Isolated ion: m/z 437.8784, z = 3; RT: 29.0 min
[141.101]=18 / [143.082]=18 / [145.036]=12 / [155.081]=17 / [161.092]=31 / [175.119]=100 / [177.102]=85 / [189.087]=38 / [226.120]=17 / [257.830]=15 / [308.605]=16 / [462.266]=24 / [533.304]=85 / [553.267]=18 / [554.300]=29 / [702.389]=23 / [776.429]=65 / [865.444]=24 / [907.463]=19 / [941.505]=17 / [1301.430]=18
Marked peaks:
* 175.119 = y1
* 462.266 = y4
* 533.304 = y5
* 776.429 = y7
* 907.463 = y8
* 189.087 = b2
* 553.267 = y10-H2O++
* 161.092 = a2
Best match: TSESMDKASLSR
ID confidence: almost certain
PTMs: none
Chemical formula: C51H90N16O22S
Precursor mass error: -0.2 ppm
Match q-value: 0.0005
Taxon: Equus caballus
Order taken from the database: T1-S2, E3-S4, D6-K7, S9-S11

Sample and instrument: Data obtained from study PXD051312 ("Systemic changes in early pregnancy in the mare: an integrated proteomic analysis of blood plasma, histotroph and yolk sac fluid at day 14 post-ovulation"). The sample originates from Equus caballus. Plasma lysed in Na2CO3 with inhibitors, sonicated, urea/thiourea denatured, reduced (DTT), alkylated (iodoacetamide), Lys-C/trypsin digested, lipids precipitated with formic acid, desalted; processed in batches of 12; LC-MS/MS on Orbitrap (Exactive Plus / Exploris 480). Proteins were digested with trypsin. The data were collected using HCD fragmentation.